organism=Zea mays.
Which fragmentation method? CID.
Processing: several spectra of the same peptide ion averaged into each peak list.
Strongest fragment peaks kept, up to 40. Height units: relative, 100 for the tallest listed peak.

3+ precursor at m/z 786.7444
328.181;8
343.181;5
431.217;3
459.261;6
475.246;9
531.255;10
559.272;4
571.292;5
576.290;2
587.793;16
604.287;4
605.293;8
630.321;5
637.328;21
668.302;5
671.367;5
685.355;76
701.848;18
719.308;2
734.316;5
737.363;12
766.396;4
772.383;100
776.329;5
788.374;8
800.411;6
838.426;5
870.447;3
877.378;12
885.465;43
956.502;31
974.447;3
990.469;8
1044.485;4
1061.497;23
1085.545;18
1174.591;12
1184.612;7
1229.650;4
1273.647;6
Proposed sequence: VDLFEN(+0.98)GTIAIVEAISPELGNR
Certainty: confident, 99%
Could also be: none found
Calculated monoisotopic mass: 2357.2115 Da
Matched intensity: 72%
Bond coverage: 15 of 21
Order not shown by the fragments: V1-L3, P17-E18, L19-R22
Fragment matches:
328.181;8 "b3"
343.181;5 "y6++"
431.217;3 "?"
459.261;6 "y4"
475.246;9 "b4"
531.255;10 "?"
559.272;4 "?"
571.292;5 "?"
576.290;2 "a5"
587.793;16 "?"
604.287;4 "b5"
605.293;8 "?"
630.321;5 "?"
637.328;21 "?"
668.302;5 "?"
671.367;5 "?"
685.355;76 "y6"
701.848;18 "?"
719.308;2 "b6"
734.316;5 "?"
737.363;12 "?"
766.396;4 "?"
772.383;100 "y7"
776.329;5 "b7"
788.374;8 "?"
800.411;6 "?"
838.426;5 "?"
870.447;3 "?"
877.378;12 "b8"
885.465;43 "y8"
956.502;31 "y9"
974.447;3 "?"
990.469;8 "b9"
1044.485;4 "b10-NH3"
1061.497;23 "b10"
1085.545;18 "y10"
1174.591;12 "b11"
1184.612;7 "y11"
1229.650;4 "?"
1273.647;6 "b12"